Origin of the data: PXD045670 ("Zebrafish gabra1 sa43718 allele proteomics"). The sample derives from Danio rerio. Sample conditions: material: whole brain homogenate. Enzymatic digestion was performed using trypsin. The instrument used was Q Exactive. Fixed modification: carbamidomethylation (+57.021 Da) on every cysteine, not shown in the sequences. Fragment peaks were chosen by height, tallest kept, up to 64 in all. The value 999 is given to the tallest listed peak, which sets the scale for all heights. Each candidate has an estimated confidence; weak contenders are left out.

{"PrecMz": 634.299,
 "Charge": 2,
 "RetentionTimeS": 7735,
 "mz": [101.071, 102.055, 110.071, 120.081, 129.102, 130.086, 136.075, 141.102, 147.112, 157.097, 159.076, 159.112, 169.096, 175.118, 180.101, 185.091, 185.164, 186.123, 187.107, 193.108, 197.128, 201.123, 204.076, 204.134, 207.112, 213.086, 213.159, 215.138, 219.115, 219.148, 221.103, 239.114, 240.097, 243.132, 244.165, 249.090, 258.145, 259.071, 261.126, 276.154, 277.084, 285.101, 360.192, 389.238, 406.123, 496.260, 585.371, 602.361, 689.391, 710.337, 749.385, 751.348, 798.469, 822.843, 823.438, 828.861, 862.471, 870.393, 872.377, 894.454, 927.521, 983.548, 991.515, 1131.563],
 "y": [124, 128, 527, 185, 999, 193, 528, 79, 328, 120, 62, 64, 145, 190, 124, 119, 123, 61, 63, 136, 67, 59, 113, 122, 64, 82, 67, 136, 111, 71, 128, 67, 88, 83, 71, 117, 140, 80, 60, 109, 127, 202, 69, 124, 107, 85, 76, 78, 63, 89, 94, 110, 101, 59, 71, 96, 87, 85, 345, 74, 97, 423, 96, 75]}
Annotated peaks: [(102.06, "imm(E)"), (129.10, "y1-H2O+"), (130.09, "y1-NH3+"), (147.11, "y1+"), (213.09, "b2-CH4SO+"), (249.09, "a2+"), (258.15, "y2-H2O+"), (259.07, "b2-H2O+"), (276.15, "y2+"), (277.08, "b2+"), (389.24, "y3+"), (406.12, "b3+"), (496.26, "y8++"), (749.39, "y6+"), (798.47, "y7-CH4SO+"), (862.47, "y7+"), (991.52, "y8+")]
Likeliest peptide: M(ox)EELM(ox)NVLEK
Est. probability: 0.99
Mods: oxidation on M1 and oxidation on M5
Explained intensity: 33%
Bond coverage: 6 of 9
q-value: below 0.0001
Protein match: ERC protein 2 isoform X1 (erc2, A0AB32U3W7)
Location: 864-873
Species: Danio rerio
Precursor neutral mass: 1266.583 Da
Residues the ladder does not order: M1-E2, M5-V7